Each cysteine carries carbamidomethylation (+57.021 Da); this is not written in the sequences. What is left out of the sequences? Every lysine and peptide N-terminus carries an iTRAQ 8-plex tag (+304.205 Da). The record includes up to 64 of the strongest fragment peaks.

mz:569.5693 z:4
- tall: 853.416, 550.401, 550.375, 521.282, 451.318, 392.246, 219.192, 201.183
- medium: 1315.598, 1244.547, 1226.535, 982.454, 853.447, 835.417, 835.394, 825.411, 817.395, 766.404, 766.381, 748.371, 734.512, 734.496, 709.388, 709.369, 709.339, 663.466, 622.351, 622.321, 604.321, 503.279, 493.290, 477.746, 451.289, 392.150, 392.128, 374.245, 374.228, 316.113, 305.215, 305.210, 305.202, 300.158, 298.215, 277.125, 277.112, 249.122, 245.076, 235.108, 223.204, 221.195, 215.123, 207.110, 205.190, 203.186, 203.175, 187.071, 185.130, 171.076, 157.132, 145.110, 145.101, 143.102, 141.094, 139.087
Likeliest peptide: SETSGSFEDALLAIVK (near certain)
Molecular formula: C87[13C]14H167N23[15N]2O33 | Explained intensity: 39% | Cleavages seen: 10 of 15 | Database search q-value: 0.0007 | Protein: Annexin (ANXA5, A0ABI7ZFW7) | Position in protein: 247-262 | Order not fixed by the main ion series: T3-S4, F7-D9, I14-V15
Fragment matches:
305.21,whole tag
316.11,internal-EDA
392.25,b1
451.32,y1
493.29,a2
503.28,b2-H2O
521.28,b2
604.32,b3-H2O
663.47,y3
709.37,b4
734.51,y4
748.37,b5-H2O
766.38,b5
835.42,b6-H2O
853.42,b6
1226.54,b9-H2O
1244.55,b9
1315.60,b10

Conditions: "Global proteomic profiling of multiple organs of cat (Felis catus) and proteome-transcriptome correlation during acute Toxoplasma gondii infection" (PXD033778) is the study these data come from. The origin of the sample is Felis catus. Recorded for this sample: time: 7 days post-infection. Proteins were digested with trypsin. For these measurements the instrument was TripleTOF 5600.